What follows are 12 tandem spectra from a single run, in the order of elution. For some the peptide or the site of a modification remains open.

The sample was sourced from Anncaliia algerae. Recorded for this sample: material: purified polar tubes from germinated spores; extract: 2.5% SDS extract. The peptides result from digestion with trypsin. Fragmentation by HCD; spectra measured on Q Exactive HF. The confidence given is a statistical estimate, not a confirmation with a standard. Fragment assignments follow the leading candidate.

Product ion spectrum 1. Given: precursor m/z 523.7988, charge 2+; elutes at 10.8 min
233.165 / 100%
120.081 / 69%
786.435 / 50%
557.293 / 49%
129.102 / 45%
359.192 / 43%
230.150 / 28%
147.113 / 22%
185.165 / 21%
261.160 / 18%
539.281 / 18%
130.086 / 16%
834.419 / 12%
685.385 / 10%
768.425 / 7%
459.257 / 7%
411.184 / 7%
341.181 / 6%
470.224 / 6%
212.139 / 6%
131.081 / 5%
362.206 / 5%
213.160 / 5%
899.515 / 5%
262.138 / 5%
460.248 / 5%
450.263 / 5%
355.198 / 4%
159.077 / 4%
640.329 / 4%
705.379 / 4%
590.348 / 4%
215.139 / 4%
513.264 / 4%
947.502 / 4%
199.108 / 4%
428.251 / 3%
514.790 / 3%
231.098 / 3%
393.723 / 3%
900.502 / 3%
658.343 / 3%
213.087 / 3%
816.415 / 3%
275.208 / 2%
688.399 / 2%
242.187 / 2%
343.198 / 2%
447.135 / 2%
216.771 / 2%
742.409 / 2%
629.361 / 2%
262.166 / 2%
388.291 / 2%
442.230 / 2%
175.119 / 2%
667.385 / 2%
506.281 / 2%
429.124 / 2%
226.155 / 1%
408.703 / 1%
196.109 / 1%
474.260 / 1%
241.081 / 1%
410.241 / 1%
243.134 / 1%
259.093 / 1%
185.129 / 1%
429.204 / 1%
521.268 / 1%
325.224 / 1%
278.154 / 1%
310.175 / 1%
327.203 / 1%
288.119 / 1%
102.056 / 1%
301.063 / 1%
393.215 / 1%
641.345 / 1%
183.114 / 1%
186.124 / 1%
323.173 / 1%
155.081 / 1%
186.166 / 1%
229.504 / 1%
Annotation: {"147.113": "y1", "262.138": "y2", "359.192": "y3", "460.248": "y4", "557.293": "y5", "685.385": "y6", "343.198": "y6++", "786.435": "y7", "393.723": "y7++", "899.515": "y8", "450.263": "y8++", "261.160": "b2", "362.206": "b3", "688.399": "b6", "129.102": "y1-H2O", "130.086": "y1-NH3", "341.181": "y3-H2O", "442.230": "y4-H2O", "539.281": "y5-H2O", "667.385": "y6-H2O", "768.425": "b7-NH3", "233.165": "a2", "514.790": "parent-H2O++", "199.108": "int PT", "212.139": "int TK-H2O", "213.087": "int PD", "215.139": "int IT", "226.155": "int KP", "230.150": "int TK", "327.203": "int TKP", "411.184": "int PTPD", "428.251": "int TKPT", "120.081": "immonium F"}
Proposed peptides: {"FITKPTPDK": 0.99}
Mods: none | Monoisotopic mass: 1045.5808 Da | Intensity explained: 79% | Neutral mass: 1045.583 Da

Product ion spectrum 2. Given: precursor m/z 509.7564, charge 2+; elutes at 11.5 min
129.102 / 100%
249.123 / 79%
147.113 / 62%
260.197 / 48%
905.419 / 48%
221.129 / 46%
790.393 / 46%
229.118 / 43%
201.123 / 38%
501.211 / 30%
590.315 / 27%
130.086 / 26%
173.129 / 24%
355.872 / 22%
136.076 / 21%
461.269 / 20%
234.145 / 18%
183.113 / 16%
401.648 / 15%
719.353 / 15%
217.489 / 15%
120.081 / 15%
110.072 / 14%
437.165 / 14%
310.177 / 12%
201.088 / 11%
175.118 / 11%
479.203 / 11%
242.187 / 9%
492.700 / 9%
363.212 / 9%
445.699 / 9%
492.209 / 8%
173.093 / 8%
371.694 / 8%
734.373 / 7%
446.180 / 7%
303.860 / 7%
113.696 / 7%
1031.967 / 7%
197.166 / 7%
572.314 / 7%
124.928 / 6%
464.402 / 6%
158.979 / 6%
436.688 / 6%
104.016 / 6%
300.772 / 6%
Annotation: {"147.113": "y1", "260.197": "y2", "461.269": "y4", "590.315": "y5", "719.353": "y6", "790.393": "y7", "905.419": "y8", "229.118": "b2", "129.102": "y1-H2O", "130.086": "y1-NH3", "242.187": "y2-H2O", "201.123": "a2"}
Proposed peptides: {"IDAEESNIK": 0.99}
Mods: none | Monoisotopic mass: 1017.4979 Da | Intensity explained: 49% | Neutral mass: 1017.498 Da

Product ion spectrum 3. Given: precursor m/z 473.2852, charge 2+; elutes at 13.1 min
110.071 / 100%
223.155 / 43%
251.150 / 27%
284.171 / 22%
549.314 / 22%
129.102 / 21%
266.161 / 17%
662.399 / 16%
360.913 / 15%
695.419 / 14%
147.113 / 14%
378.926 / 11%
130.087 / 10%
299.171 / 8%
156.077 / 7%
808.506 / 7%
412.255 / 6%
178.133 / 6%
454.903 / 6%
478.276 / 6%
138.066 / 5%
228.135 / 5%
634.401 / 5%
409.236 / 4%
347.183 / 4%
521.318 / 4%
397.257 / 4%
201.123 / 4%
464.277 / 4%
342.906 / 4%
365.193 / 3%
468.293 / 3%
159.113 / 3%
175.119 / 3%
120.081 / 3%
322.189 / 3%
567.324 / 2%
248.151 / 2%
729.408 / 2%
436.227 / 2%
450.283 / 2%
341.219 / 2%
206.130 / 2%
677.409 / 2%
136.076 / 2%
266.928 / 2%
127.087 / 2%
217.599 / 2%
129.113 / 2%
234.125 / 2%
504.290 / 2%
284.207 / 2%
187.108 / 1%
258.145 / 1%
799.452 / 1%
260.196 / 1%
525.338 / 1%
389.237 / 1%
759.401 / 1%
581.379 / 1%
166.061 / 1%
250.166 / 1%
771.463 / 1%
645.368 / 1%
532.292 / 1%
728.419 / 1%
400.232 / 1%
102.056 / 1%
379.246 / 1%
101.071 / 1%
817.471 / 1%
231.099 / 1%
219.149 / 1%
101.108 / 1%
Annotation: {"147.113": "y1", "284.171": "y2", "397.257": "y3", "468.293": "y4", "581.379": "y5", "695.419": "y6", "808.506": "y7", "251.150": "b2", "365.193": "b3", "478.276": "b4", "549.314": "b5", "662.399": "b6", "799.452": "b7", "400.232": "b7++", "129.102": "y1-H2O", "130.087": "y1-NH3", "266.161": "y2-H2O", "379.246": "y3-H2O", "450.283": "y4-H2O", "347.183": "b3-H2O", "532.292": "b5-NH3", "645.368": "b6-NH3", "223.155": "a2", "521.318": "a5", "634.401": "a6", "771.463": "a7", "464.277": "parent-H2O++", "228.135": "int IN", "299.171": "int NLA", "322.189": "int AIH", "341.219": "int INL", "412.255": "int INLA", "101.108": "immonium K", "110.071": "immonium H"}
Proposed peptides: {"HINLAIHK": 0.99}
Mods: none | Monoisotopic mass: 944.5556 Da | Intensity explained: 77% | Neutral mass: 944.556 Da

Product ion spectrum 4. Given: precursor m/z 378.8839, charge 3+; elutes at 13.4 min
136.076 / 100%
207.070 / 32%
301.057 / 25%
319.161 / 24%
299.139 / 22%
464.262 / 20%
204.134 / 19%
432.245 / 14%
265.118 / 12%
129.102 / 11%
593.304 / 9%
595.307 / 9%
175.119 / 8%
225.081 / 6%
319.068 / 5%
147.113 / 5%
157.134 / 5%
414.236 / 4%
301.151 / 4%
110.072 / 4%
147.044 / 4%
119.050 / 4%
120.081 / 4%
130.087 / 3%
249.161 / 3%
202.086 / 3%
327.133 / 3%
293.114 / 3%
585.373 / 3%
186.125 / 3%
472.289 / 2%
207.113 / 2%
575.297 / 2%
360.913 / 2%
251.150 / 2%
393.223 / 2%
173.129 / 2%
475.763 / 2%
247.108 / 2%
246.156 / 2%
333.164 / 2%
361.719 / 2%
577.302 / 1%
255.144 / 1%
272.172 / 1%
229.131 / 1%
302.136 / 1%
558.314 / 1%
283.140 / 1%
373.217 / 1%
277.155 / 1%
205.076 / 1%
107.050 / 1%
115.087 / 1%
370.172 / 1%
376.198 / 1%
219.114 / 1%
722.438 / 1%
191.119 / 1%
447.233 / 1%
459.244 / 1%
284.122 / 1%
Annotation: {"175.119": "y1", "272.172": "y2", "373.217": "y3", "472.289": "y4", "585.373": "y5", "722.438": "y6", "361.719": "y6++", "475.763": "y8++", "432.245": "b8++", "255.144": "y2-NH3", "157.134": "a2", "110.072": "immonium H"}
Proposed peptides: {"ALNNHLVTPR": 0.90}
Mods: none | Monoisotopic mass: 1133.6305 Da | Intensity explained: 11% | Neutral mass: 1133.630 Da

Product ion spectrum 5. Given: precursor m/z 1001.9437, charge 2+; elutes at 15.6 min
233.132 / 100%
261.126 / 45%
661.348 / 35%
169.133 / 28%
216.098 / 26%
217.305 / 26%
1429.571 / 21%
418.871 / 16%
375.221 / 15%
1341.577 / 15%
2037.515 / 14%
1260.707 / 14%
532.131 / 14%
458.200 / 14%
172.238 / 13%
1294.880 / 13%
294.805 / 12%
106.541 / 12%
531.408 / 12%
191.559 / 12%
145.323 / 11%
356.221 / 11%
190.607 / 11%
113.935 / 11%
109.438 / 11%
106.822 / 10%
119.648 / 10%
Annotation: {"375.221": "y3", "661.348": "y6", "261.126": "b2", "458.200": "b4-H2O", "233.132": "a2"}
Proposed peptides: {"M(ox)ISQVNC(cam)YNTDGQTVEK": 0.60}
Neutral mass: 2001.873 Da

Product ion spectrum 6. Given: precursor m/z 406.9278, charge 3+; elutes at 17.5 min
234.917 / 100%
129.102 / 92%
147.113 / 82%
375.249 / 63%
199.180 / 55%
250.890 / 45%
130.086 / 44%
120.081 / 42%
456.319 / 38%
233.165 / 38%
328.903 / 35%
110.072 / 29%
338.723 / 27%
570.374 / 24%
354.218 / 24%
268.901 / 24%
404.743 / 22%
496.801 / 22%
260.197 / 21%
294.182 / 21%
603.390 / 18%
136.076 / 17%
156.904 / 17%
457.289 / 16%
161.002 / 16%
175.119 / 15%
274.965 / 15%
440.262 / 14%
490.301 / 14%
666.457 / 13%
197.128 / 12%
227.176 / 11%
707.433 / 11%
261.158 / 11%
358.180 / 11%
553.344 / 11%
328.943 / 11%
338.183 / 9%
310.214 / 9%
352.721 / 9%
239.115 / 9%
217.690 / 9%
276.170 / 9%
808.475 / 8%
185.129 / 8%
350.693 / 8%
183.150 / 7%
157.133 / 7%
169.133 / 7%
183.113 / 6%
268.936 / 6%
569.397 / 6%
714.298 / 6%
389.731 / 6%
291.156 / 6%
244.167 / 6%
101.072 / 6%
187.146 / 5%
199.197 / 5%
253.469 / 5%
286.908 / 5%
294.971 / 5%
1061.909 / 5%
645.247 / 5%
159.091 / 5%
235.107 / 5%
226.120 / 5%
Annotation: {"147.113": "y1", "244.167": "y2", "457.289": "y4", "570.374": "y5", "707.433": "y6", "354.218": "y6++", "808.475": "y7", "404.743": "y7++", "440.262": "y8++", "496.801": "y9++", "553.344": "y10++", "227.176": "b2", "129.102": "y1-H2O", "130.086": "y1-NH3", "199.180": "a2", "110.072": "immonium H"}
Proposed peptides: {"LIIATHLGRPK": 0.99}
Mods: none | Monoisotopic mass: 1217.7608 Da | Intensity explained: 37% | Neutral mass: 1217.762 Da

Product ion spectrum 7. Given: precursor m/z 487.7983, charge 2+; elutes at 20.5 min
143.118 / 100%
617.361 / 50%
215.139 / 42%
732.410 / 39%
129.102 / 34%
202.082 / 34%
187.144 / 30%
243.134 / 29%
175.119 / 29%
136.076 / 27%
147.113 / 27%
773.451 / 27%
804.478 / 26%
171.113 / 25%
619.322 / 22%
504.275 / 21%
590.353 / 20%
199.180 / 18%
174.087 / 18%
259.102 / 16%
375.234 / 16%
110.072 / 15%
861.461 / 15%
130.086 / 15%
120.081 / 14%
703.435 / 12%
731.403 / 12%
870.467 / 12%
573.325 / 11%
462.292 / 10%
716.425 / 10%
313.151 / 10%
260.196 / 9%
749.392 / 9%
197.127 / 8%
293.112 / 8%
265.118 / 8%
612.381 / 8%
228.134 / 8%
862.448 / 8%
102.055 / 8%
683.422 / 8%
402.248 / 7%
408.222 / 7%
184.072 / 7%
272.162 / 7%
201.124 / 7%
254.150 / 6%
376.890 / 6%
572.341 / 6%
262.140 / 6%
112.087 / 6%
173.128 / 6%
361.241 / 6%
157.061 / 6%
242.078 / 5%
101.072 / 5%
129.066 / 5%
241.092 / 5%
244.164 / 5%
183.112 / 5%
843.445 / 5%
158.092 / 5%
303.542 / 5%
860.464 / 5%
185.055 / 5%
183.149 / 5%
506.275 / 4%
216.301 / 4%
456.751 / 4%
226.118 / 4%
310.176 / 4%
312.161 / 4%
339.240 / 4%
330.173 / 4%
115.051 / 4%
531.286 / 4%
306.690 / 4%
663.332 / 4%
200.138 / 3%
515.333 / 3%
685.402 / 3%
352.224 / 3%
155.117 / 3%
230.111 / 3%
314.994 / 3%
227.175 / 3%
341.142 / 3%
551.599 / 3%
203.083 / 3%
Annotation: {"147.113": "y1", "260.196": "y2", "361.241": "y3", "462.292": "y4", "590.353": "y5", "703.435": "y6", "352.224": "y6++", "804.478": "y7", "171.113": "b2", "272.162": "b3", "129.102": "y1-H2O", "130.086": "y1-NH3", "572.341": "y5-H2O", "573.325": "y5-NH3", "254.150": "b3-H2O", "143.118": "a2", "244.164": "a3", "101.072": "immonium Q"}
Proposed peptides: {"GITIQTTLK": 0.99}
Mods: none | Monoisotopic mass: 973.5808 Da | Intensity explained: 30% | Neutral mass: 973.582 Da

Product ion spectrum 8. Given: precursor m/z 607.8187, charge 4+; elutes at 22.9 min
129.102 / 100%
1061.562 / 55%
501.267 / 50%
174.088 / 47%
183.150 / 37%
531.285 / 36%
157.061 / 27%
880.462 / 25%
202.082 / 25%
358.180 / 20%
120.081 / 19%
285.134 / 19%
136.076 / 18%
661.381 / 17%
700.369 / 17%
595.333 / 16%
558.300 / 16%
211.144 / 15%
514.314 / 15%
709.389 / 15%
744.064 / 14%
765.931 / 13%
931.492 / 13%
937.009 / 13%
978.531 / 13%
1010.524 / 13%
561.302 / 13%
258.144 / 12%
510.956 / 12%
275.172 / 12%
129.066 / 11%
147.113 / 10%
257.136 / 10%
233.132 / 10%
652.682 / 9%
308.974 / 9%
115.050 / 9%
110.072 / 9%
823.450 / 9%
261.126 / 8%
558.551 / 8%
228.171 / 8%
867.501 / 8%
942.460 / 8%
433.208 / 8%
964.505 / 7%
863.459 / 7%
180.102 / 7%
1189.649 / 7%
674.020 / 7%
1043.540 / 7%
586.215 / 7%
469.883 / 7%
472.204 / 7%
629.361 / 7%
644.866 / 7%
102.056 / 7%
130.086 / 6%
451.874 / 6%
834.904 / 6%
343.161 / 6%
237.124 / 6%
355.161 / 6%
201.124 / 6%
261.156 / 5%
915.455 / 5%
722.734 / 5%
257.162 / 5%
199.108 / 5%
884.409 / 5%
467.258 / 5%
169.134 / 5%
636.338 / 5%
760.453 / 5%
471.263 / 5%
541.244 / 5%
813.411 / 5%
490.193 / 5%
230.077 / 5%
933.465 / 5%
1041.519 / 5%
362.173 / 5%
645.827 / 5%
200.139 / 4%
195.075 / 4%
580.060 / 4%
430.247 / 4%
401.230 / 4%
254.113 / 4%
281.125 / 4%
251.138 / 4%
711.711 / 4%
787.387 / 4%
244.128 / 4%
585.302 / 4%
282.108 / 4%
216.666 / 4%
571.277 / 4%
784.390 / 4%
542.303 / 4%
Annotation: {"147.113": "y1", "261.156": "y2", "645.827": "y11++", "784.390": "y13++", "834.904": "y14++", "401.230": "b3", "514.314": "b4", "661.381": "b5", "760.453": "b6", "813.411": "b13++", "129.102": "y1-H2O", "130.086": "y1-NH3", "244.128": "y2-NH3", "915.455": "y8-NH3", "1043.540": "y9-NH3", "102.056": "immonium E", "120.081": "immonium F", "136.076": "immonium Y"}
Proposed peptides: {"RPFIFVTYNTEKEKDEAVNK": 0.90}
Mods: none | Monoisotopic mass: 2427.2434 Da | Intensity explained: 21% | Neutral mass: 2427.246 Da

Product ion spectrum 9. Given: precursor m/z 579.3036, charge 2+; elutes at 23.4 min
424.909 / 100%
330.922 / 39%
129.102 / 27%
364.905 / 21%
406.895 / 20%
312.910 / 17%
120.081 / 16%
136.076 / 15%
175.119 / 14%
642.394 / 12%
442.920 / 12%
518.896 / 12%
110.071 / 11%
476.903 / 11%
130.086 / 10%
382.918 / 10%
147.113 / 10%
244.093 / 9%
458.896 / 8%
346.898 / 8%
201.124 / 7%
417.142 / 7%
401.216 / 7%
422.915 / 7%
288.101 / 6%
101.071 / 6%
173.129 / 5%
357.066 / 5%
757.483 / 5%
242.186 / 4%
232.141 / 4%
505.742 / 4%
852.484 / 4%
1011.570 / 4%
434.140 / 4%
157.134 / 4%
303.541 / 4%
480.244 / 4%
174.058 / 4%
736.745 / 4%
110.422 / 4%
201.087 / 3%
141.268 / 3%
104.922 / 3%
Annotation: {"175.119": "y1", "401.216": "y3", "642.394": "y5", "174.058": "b1", "288.101": "b2", "417.142": "b3"}
Proposed peptides: {"(ac)-MNEVLKPER": 0.90}
Mods: acetylation on the N-terminus | Monoisotopic mass: 1156.5910 Da | Intensity explained: 10% | Neutral mass: 1156.593 Da

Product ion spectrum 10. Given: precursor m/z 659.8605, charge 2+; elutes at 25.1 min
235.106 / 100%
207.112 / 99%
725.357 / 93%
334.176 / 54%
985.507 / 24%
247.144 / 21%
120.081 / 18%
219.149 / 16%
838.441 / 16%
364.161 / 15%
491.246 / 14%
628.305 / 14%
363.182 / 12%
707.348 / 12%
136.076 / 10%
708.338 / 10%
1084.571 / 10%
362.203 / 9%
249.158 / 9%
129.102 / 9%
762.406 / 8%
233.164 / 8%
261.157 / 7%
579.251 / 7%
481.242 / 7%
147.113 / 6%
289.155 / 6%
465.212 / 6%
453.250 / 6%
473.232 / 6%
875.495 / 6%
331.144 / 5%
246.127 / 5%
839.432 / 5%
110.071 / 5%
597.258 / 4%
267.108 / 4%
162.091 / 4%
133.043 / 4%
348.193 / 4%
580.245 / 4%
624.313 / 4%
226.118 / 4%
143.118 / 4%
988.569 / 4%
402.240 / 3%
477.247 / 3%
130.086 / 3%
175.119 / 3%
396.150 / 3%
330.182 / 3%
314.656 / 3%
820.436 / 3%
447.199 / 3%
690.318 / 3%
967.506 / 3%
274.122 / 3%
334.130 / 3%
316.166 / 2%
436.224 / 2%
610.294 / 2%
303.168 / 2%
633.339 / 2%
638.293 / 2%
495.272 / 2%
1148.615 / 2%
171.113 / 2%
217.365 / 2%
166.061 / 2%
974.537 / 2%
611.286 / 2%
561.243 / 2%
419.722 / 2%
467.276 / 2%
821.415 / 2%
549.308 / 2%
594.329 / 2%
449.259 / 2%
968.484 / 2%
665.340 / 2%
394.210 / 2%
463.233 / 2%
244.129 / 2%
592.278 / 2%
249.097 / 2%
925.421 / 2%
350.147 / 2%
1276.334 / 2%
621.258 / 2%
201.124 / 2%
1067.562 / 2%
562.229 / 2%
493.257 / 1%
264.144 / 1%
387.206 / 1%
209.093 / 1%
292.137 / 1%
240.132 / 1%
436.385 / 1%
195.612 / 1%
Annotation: {"175.119": "y1", "762.406": "y7", "875.495": "y8", "1148.615": "y10", "171.113": "b2", "331.144": "b3", "143.118": "a2", "133.043": "immonium C(cam)"}
Proposed peptides: {"AVC(cam)LLSNTTAIR": 0.90}
Mods: carbamidomethylation on C3 | Monoisotopic mass: 1317.7075 Da | Intensity explained: 4% | Neutral mass: 1317.706 Da

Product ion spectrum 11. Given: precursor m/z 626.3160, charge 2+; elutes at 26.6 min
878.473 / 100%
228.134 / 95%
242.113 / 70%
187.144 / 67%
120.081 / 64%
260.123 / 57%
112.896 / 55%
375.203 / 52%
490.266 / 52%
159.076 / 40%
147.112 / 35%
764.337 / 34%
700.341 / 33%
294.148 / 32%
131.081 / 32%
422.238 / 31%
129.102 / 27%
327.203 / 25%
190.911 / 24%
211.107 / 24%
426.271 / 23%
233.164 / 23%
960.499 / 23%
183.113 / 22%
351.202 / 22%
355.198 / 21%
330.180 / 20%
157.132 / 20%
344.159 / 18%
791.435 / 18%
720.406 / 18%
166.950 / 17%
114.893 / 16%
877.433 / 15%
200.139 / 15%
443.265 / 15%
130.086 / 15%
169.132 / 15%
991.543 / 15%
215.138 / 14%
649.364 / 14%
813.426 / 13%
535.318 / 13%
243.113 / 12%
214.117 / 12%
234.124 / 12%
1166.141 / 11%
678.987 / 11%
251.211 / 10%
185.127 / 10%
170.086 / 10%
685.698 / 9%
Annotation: {"147.112": "y1", "294.148": "y2", "490.266": "y4", "764.337": "y6", "877.433": "y7", "228.134": "b2", "375.203": "b3", "129.102": "y1-H2O", "130.086": "y1-NH3", "426.271": "y4-CH4SO", "700.341": "y6-CH4SO", "813.426": "y7-CH4SO", "960.499": "y8-CH4SO", "211.107": "b2-NH3", "200.139": "a2", "120.081": "immonium F"}
Proposed peptides: {"INFIC(cam)NPVM(ox)K": 0.99}
Mods: carbamidomethylation on C5 and oxidation on M9 | Monoisotopic mass: 1250.6152 Da | Intensity explained: 38% | Neutral mass: 1250.617 Da

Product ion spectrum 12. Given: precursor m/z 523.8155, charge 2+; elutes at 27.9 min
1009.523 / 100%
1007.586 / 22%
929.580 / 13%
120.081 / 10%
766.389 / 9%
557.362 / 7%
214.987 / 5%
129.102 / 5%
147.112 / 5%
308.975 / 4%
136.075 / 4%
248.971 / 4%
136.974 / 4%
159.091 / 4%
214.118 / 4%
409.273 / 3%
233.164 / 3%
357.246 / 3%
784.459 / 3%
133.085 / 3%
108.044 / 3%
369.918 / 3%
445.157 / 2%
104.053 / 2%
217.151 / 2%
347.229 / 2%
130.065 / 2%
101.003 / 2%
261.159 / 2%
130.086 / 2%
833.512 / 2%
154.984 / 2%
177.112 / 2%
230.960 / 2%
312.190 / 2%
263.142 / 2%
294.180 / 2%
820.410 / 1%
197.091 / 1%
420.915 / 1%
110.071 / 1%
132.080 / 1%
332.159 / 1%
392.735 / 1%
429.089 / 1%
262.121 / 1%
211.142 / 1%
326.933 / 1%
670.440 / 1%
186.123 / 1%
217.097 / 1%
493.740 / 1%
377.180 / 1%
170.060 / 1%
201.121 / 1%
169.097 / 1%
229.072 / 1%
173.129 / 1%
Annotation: {"147.112": "y1", "347.229": "y3", "557.362": "y5", "670.440": "y6", "833.512": "y7", "214.118": "b2", "377.180": "b3", "129.102": "y1-H2O", "130.086": "y1-NH3", "197.091": "b2-NH3", "186.123": "a2", "136.075": "immonium Y"}
Proposed peptides: {"VNYIPITVK": 0.90}
Mods: none | Monoisotopic mass: 1045.6172 Da | Intensity explained: 13% | Neutral mass: 1045.616 Da